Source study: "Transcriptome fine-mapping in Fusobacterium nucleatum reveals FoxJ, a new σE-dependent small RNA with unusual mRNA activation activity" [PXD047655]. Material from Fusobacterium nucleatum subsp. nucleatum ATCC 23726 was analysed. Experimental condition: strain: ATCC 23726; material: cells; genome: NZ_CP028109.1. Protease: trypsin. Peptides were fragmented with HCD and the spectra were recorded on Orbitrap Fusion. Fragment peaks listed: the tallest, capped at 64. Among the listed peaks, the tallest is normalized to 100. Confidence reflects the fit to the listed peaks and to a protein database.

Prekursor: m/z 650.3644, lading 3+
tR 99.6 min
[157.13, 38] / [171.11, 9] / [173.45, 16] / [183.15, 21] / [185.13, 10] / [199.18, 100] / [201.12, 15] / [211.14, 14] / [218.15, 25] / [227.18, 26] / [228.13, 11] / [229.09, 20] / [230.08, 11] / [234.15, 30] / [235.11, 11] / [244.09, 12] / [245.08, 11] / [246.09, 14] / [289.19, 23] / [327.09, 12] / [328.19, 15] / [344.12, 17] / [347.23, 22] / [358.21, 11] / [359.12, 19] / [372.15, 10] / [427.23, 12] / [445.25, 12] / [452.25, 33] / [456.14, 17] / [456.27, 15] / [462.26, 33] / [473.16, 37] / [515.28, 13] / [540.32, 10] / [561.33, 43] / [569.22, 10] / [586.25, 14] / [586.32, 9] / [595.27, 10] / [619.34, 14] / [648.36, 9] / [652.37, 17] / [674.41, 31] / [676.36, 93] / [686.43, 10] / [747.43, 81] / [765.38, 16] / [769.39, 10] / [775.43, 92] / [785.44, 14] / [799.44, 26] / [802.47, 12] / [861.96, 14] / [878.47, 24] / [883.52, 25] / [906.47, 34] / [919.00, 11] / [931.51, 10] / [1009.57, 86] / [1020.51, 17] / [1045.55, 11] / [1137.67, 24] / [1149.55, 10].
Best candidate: ILNNDEIKPIFSIYAAK (near certain)
Modified residues: none | Calculated monoisotopic mass: 1948.0670 Da | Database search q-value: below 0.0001 | Source protein: Ribosome biogenesis GTPase YqeH (yqeH, D5RCM8) | Residues: 262-278 | Species: Fusobacterium nucleatum | Observed mass: 1948.071 Da
Fragment ions: y2 218.15, y3 289.19, y4 452.25, y6 652.37, y7 799.44, y9 1009.57, y10 1137.67, y15(2+) 861.96, b2 227.18, y2-17 201.12, a2 199.18, internal-NND 344.12, internal-PIF 358.21, internal-NDE 359.12, internal-PIFS 445.25, internal-NNDE 473.16